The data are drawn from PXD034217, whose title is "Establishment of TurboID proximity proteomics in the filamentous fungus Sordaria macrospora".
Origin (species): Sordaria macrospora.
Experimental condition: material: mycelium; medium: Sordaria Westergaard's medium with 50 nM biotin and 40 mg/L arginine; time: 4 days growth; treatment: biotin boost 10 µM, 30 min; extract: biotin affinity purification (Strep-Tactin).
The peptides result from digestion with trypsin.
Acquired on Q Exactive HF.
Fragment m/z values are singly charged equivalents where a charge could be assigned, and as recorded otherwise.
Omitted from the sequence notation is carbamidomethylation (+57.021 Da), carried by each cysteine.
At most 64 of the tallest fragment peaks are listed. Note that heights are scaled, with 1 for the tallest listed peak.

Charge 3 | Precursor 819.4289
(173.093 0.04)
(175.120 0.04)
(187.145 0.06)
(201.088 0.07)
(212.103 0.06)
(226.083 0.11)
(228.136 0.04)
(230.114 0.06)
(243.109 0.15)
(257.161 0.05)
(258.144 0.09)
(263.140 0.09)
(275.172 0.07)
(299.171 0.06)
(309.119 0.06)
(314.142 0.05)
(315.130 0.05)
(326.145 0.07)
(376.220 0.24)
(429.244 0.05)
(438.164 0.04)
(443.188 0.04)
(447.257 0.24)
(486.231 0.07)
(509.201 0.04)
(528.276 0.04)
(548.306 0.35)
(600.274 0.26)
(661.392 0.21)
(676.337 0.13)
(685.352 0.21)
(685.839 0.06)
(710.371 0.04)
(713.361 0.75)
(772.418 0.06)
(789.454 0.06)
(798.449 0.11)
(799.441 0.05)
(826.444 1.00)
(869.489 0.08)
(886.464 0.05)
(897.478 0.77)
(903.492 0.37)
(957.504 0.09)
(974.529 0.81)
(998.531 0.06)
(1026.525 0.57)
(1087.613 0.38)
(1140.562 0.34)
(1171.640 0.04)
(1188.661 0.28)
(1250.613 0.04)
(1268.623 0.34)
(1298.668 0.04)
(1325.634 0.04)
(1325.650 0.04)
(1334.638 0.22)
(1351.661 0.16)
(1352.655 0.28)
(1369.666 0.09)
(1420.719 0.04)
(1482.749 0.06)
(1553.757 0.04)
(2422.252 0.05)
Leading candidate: RAEENLLAENQTIANQLTATQK (0.99)
Chemical formula: C102H174N32O38; Calculated mass: 2455.2667 Da; Bond coverage: 17 of 21; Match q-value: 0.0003; Residues whose order the peaks leave open: R1-E4, Q21-K22
Interpreted peaks: 173.093 is int. TA; 201.088 is int. AE; 212.103 is int. QT-H2O; 228.136 is int. NL; 230.114 is int. QT; 243.109 is int. NQ; 257.161 is y2-H2O; 258.144 is y2-NH3; 275.172 is y2; 299.171 is int. IAN; 315.130 is int. AEN; 376.220 is y3; 429.244 is y4-H2O; 443.188 is int. AENQ; 447.257 is y4; 486.231 is b4; 548.306 is y5; 600.274 is b5; 661.392 is y6; 676.337 is b12-H2O 2+; 713.361 is b6; 772.418 is y7-NH3; 789.454 is y7; 798.449 is a7; 826.444 is b7; 869.489 is a8; 886.464 is y8-NH3; 897.478 is b8; 903.492 is y8; 957.504 is y9-NH3; 974.529 is y9; 998.531 is a9; 1026.525 is b9; 1087.613 is y10; 1140.562 is b10; 1171.640 is y11-NH3; 1188.661 is y11; 1250.613 is b11-H2O; 1268.623 is b11; 1351.661 is b12-H2O; 1352.655 is b12-NH3; 1369.666 is b12; 1482.749 is b13